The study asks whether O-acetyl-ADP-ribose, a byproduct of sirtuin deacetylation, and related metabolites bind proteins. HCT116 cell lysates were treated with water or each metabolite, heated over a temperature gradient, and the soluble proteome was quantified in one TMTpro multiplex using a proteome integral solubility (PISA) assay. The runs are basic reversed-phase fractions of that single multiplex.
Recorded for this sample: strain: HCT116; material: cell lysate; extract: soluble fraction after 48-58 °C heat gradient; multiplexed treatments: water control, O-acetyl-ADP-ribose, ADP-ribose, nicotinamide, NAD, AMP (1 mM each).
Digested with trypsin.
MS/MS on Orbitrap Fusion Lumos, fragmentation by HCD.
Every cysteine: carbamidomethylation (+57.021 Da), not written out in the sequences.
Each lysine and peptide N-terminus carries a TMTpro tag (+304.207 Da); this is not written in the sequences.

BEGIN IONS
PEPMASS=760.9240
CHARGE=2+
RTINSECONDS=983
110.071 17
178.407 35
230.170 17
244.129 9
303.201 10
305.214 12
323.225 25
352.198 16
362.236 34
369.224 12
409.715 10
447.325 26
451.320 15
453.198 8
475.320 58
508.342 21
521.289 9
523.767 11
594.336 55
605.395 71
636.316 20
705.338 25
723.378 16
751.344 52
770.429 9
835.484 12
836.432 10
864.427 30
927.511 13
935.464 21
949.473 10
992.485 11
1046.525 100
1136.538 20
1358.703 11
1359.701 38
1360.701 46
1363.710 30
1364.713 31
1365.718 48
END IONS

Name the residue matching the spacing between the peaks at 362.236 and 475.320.
The spacing of 113.084 matches leucine or isoleucine (L/I), whose residue mass is 113.084.

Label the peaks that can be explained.
ion	m/z
cleaved tag	305.214
y_3-NH3	352.198
b_1	362.236
y_3	369.224
a_2	447.325
int PPEE	453.198
b_2	475.320
y_10 2+	523.767
y_6	594.336
y_7	723.378
b_6	927.511
y_9	949.473
y_10	1046.525

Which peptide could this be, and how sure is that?
GIPPEEPGAPPR, probability 99%

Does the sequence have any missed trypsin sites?
Missed cleavages: none.